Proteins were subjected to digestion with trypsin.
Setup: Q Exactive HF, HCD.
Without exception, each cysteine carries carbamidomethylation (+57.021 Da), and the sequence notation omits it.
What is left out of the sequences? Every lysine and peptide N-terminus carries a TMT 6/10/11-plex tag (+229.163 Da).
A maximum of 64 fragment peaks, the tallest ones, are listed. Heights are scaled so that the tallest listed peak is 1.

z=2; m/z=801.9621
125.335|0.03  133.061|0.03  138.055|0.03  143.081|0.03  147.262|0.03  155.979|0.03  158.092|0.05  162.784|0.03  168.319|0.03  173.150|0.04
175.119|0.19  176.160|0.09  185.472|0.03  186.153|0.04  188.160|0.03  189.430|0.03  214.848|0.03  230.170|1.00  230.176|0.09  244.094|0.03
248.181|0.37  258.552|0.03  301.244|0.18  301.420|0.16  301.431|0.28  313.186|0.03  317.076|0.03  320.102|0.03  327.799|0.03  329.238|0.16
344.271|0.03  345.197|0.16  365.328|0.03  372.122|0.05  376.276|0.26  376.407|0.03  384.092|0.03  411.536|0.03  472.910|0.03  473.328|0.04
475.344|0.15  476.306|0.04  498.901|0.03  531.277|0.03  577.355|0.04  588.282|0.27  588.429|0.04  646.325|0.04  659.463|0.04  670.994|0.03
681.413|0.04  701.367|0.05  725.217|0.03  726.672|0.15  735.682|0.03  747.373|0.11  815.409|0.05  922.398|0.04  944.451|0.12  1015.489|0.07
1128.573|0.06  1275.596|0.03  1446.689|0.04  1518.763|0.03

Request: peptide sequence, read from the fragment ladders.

From precursor m/z 801.9621 and charge 2+, the neutral mass comes to 1601.910 Da.

Reading the y ions from the C-terminus, with water plus a proton (19.018) as the start:
y1 376.276: +357.258 = K(+229.16)
y2 475.344: +99.068 = V
y3 588.429: +113.085 = L/I
y4 659.463: +71.034 = A
Last y ion to whole peptide (MH+): 943.45 = a gap (residues unknown)

b series, reading in from the N-terminus, initial value a proton (1.007):
b1 345.197: +344.190 = D with the terminal +229.16
b3 588.282: +243.085 = perhaps D + Q, or E + N, or G + W (order unknown)
b4 701.367: +113.085 = L/I
b5 815.409: +114.042 = N
b6 944.451: +129.042 = E
b7 1015.489: +71.038 = A
b8 1128.573: +113.084 = L/I
Whole peptide (MH+, less water) minus the last b ion: 456.33 = perhaps K(+229.16) + V (order unknown)

That gives D{243.085}LNEALVK; these steps do not settle the rest. L is written for L/I.

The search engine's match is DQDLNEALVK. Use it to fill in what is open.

QD accounts for the 243.085 gap (calc. 243.086).
Its calculated mass is 1601.903 Da, and the precursor gives 1601.910.

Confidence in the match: high, 99%
What each peak is:
230.170	whole tag
588.282	b(3)
376.276	y(1)
345.197	b(1)
475.344	y(2)
944.451	b(6)
1015.489	b(7)
1128.573	b(8)
815.409	b(5)
701.367	b(4)
588.429	y(3)
659.463	y(4)